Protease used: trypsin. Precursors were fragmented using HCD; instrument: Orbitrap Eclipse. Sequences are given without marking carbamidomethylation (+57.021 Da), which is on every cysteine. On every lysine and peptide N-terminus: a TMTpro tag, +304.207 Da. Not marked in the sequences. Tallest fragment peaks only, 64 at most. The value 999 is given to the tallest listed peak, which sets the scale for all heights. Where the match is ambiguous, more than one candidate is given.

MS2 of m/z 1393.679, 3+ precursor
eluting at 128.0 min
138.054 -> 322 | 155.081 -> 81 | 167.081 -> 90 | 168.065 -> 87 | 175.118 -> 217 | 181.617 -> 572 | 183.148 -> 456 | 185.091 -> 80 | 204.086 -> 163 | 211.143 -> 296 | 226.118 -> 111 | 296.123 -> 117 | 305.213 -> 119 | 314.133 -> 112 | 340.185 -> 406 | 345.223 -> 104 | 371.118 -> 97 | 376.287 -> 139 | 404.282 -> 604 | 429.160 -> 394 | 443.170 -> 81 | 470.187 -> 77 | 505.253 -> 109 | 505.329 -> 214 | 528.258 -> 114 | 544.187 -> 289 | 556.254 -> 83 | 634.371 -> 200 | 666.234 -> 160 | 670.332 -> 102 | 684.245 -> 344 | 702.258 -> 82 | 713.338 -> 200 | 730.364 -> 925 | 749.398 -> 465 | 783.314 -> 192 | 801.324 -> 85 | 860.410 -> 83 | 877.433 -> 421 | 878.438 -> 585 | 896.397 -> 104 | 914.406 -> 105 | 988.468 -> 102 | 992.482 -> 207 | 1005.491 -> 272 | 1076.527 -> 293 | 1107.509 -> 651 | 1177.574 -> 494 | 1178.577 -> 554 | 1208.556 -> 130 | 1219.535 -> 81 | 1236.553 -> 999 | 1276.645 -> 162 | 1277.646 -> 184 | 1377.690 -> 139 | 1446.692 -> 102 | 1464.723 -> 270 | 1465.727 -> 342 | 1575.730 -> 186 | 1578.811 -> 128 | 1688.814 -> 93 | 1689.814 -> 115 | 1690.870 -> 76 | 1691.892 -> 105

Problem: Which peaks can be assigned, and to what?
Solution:
b8 1236.553
y7 730.364
b7 1107.509
b1 404.282
b5 878.438
y11 M+1 1178.577
y11 1177.574
b4 749.398
internal PI-CO 183.148
y8 877.433
internal EPI 340.185
internal PSED 429.160
y14 M+1 1465.727
internal PI 211.143
y10 1076.527
internal PSEDD 544.187
y9 1005.491
y14 1464.723
y1 175.118
b2 505.329
b6 992.482
y7-NH3 713.338
b3 634.371
b11 1575.730
y12 M+1 1277.646
y12 1276.645
y13 1377.690
a1 376.287
a8 1208.556
whole tag 305.213
internal PSE-H2O 296.123
b12 M+1 1689.814
internal PSE 314.133
internal PGA 226.118
y4 505.253
y3 345.223
y9-NH3 988.468
b10 1446.692
b12 1688.814
internal PS-H2O 167.081
internal PGACGL 556.254
y8-NH3 860.410
b8-NH3 1219.535
internal PGACG 443.170
internal PG 155.081
internal PS 185.091

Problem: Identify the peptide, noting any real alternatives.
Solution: VTEDENDEPIEIPSEDDGTVLLSTVTAQFPGACGLR
Confidence in the match: very high, 99%
Runners-up: n/a